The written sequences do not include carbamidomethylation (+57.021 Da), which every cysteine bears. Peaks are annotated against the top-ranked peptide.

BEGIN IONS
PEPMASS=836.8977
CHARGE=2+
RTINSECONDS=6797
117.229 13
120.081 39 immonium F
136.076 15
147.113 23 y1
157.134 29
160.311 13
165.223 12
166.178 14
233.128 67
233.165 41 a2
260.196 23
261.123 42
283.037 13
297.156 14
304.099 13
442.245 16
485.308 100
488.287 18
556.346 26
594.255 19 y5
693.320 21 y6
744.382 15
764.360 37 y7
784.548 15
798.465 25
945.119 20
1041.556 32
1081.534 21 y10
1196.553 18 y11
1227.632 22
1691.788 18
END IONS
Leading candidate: FLTDDGFLAVCSEAK (90%)
PTMs: only the fixed ones; Calculated mass: 1671.7814 Da; Mass error: -0.3 ppm; Matched intensity: 28%; Backbone bonds with an ion: 6 of 14; Residues whose order the peaks leave open: F1-D4, G6-L8, C11-A14
Further peaks fit a co-eluting peptide: ALPYWNEEIAPQIK [z=2] - y2 = 260.196, y4 = 485.308, y5 = 556.346, y9 = 1041.556, y10 = 1227.632

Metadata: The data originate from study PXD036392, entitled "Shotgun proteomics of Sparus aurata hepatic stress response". Derived from Sparus aurata. Sample details: material: liver; trial: net handling; time: 45 days. For digestion, trypsin was used. Source instrument: Q Exactive.